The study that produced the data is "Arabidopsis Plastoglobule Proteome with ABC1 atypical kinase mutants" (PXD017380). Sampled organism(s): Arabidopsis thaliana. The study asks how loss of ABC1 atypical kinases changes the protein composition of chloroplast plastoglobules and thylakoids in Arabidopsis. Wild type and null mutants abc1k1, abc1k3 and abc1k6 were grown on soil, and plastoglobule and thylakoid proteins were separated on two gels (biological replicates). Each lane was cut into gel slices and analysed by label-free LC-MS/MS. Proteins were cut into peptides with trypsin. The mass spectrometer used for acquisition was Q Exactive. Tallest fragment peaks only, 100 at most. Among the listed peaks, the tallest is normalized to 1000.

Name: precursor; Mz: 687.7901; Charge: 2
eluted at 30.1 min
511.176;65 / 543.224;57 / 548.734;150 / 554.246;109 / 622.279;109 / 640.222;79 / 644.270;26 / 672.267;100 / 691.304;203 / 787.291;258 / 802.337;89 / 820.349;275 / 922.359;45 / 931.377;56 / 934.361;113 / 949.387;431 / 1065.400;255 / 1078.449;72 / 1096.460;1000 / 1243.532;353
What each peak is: [(511.176, "int EHED"), (543.224, "int FEEH"), (548.734, "y8++"), (554.246, "y4"), (691.304, "y5"), (802.337, "y6-H2O"), (820.349, "y6"), (931.377, "y7-H2O"), (949.387, "y7"), (1065.400, "b8"), (1078.449, "y8-H2O"), (1096.460, "y8"), (1243.532, "y9")]
Sequences that fit: {"MFFEEHEDYK": "high, 99%"}
Elemental formula: C63H83N13O20S
Monoisotopic mass: 1373.5598 Da
Error: +4.2 ppm
Explained intensity: 81%
Bonds covered: 7 of 9
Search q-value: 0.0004
Stretches of unproven order: E7-D8, Y9-K10